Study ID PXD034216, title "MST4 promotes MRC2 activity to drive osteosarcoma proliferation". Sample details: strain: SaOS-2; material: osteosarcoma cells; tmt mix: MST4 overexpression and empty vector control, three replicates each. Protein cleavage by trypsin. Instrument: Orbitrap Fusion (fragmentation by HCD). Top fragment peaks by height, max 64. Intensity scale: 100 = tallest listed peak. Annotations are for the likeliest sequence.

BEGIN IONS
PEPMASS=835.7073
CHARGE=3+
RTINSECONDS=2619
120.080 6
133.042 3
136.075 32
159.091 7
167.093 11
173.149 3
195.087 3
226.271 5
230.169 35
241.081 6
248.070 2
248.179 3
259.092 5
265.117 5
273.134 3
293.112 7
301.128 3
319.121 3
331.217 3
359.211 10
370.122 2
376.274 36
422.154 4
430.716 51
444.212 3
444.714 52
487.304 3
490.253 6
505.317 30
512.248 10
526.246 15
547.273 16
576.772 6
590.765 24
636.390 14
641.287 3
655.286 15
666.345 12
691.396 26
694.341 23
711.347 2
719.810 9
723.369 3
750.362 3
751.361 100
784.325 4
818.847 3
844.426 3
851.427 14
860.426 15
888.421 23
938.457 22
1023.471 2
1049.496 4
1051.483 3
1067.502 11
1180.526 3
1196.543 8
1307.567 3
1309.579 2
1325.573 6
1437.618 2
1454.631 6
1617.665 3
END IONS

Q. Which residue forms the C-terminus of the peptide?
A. That is lysine (K).

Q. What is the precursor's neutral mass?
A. M = (m/z − 1.00728) × 3 = 2504.100 Da.

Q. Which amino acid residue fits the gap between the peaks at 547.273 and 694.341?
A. Observed 147.068, residue mass 147.068, matched to phenylalanine (F).

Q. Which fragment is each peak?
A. y1 at 376.274; y2 at 505.317; y3 at 691.396; y4 at 851.427; y5 at 938.457; y6 at 1067.502; y7 at 1196.543; y8 at 1325.573; y9 at 1454.631; b1 at 359.211; b2 at 490.253; b3 at 547.273; b4 at 694.341; b5 at 751.361; b6 at 888.421; b6++ at 444.714; b7 at 1051.483; b7++ at 526.246; b8 at 1180.526; b8++ at 590.765; b9 at 1309.579; b9++ at 655.286; b10++ at 719.810; b11++ at 784.325; y2-H2O at 487.304; y6-H2O at 1049.496; y8-H2O at 1307.567; b12-H2O++ at 818.847; a1 at 331.217; a4 at 666.345; a5 at 723.369; a6 at 860.426; int GH-CO at 167.093; int GH at 195.087; int EE-H2O at 241.081; int SC[Carbamidomethyl] at 248.070; int EE at 259.092; int YE-CO at 265.117; int HY-CO at 273.134; int YE at 293.112; int HY at 301.128; int YEE at 422.154; imm. F at 120.080; imm. C(cam) at 133.042; imm. Y at 136.075; imm. W at 159.091; cleaved tag at 230.169

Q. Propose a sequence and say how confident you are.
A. [TMT6plex]-EMGFGHYEEEESC[Carbamidomethyl]WEK[TMT6plex]
Match confidence: secure

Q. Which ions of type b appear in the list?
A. b1, b2, b3, b4, b5, b6, b7, b8, b9, b10 and b11.

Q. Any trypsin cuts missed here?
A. Missed cleavages: none.